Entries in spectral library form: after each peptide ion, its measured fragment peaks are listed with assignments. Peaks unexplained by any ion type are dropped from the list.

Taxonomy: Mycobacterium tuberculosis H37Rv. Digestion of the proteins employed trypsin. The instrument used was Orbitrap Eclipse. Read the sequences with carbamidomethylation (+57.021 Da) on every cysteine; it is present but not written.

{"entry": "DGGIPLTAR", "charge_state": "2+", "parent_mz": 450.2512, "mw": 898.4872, "mz": [145.061, 145.098, 158.092, 173.056, 173.092, 175.119, 183.149, 197.127, 211.144, 212.068, 215.139, 230.077, 246.157, 279.175, 312.193, 325.188, 330.177, 347.204, 460.289, 539.332, 540.314, 557.342], "intensity": [3, 1, 2, 8, 2, 22, 7, 3, 5, 3, 2, 25, 2, 6, 2, 4, 4, 6, 7, 2, 4, 100], "assignment": ["a2", "TA-28 internal", "y1-17", "b2", "TA internal", "y1", "IP-28 internal", "LT-18 internal", "IP internal", "b3-18", "LT internal", "b3", "y2", "y5^2+", "PLT internal", "GGIP internal", "y3-17", "y3", "y4", "y5-18", "y5-17", "y5"]}
Conf.: 0.99

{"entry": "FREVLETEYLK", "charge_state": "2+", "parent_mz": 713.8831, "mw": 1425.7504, "mz": [120.081, 129.102, 130.086, 136.076, 147.113, 260.198, 416.195, 653.360, 774.418, 857.462, 875.466, 976.517, 1004.507, 1139.573, 1167.571, 1252.659, 1280.641], "intensity": [40, 26, 20, 100, 37, 25, 8, 8, 15, 9, 19, 17, 84, 21, 61, 24, 16], "assignment": ["imm F", "y1-18", "y1-17", "imm Y", "y1", "y2", "b3-17", "y5", "b6", "b7-18", "b7", "a8", "b8", "a9", "b9", "a10", "b10"]}
Conf.: 0.99

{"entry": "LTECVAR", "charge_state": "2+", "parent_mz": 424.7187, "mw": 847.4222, "mz": [112.087, 158.092, 175.119, 187.144, 197.129, 215.139, 246.157, 345.226, 359.168, 488.226, 505.257, 735.345], "intensity": [1, 3, 17, 100, 2, 16, 2, 2, 2, 1, 7, 11], "assignment": ["imm R-17", "y1-17", "y1", "a2", "b2-18", "b2", "y2", "y3", "y6-18^2+", "y4-17", "y4", "y6"]}
Conf.: 0.99

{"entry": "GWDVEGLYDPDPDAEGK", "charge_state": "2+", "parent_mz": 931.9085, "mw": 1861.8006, "mz": [129.102, 136.076, 159.091, 186.124, 187.107, 204.134, 216.113, 240.098, 244.107, 258.109, 286.140, 333.176, 359.135, 401.168, 404.214, 413.169, 430.208, 458.203, 598.285, 616.294, 625.250, 739.345, 757.360, 828.373, 943.397, 1106.461, 1219.542, 1276.564, 1405.607], "intensity": [5, 11, 7, 10, 13, 7, 10, 24, 22, 12, 5, 8, 61, 7, 15, 12, 5, 8, 10, 100, 10, 5, 7, 100, 26, 35, 8, 34, 12], "assignment": ["y1-18", "imm Y", "imm W", "y2-18", "y2-17", "y2", "a2", "AEG-18 internal", "b2", "AEG internal", "VEG internal", "y3", "b3", "DVEG internal", "y4", "PDAE internal", "a4", "b4", "y6-18", "y6", "PDPDAE internal", "b7-18", "b7", "y8", "y9", "y10", "y11", "y12", "y13"]}
Conf.: 0.99

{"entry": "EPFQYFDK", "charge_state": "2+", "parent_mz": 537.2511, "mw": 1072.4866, "mz": [120.081, 129.102, 130.086, 136.075, 147.113, 199.108, 209.092, 262.140, 373.188, 409.210, 415.693, 424.205, 426.165, 439.199, 472.732, 484.222, 572.274, 647.287, 682.323, 683.307, 700.331, 812.365, 847.400], "intensity": [100, 15, 11, 6, 24, 7, 43, 49, 25, 39, 6, 4, 6, 8, 10, 13, 79, 8, 8, 38, 27, 27, 36], "assignment": ["imm F", "y1-18", "y1-17", "imm Y", "y1", "a2", "b2-18", "y2", "PFQ internal", "y3", "y6-17^2+", "y6^2+", "YFD internal", "FQY internal", "y7^2+", "b4-18", "y4", "b5-18", "y5-18", "y5-17", "y5", "b6", "y6"]}
Conf.: 0.99